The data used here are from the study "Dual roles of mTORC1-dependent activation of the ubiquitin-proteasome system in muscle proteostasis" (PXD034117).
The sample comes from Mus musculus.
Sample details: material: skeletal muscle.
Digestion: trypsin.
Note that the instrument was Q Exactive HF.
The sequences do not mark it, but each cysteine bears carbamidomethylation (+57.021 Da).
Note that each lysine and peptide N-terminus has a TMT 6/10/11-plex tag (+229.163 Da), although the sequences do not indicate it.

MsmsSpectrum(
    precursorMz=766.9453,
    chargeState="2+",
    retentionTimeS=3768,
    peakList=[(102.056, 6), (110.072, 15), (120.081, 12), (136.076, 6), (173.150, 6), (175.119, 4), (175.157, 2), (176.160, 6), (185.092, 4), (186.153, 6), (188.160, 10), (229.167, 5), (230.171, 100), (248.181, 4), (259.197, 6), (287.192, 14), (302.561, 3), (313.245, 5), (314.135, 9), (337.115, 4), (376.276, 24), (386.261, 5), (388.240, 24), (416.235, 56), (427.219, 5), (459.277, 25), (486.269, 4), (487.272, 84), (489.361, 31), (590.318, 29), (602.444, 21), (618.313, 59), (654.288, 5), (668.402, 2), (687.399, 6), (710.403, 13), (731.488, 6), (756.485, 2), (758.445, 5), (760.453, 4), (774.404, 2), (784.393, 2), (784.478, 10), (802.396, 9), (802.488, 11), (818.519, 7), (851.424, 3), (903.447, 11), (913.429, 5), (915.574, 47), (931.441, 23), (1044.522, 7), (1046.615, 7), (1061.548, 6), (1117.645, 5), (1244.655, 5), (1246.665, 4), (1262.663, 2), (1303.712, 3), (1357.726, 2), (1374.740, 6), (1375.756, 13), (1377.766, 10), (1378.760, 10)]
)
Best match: GEAMPSELKL
Probability correct: 99%
PTMs: only the fixed ones; Formula: C62[13C]8H119N13[15N]2O20S; Theoretical neutral mass: 1531.8686 Da; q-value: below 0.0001; Protein: Glyoxylate reductase/hydroxypyruvate reductase (Grhpr, Q91Z53); Location: 319-328
Marked peaks:
y2 489.361
y3 602.444
y4 731.488
y5 818.519
y6 915.574
y7 1046.615
y8 1117.645
b1 287.192
b2 416.235
b3 487.272
b4 618.313
b6 802.396
b7 931.441
b8 1044.522
b6-18 784.393
b7-18 913.429
a1 259.197
a2 388.240
a3 459.277
a4 590.318
a6 774.404
a7 903.447
int. PS 185.092
int. PSE 314.135
int. PSEL 427.219
int. PSELK 784.478
imm E 102.056
whole tag 230.171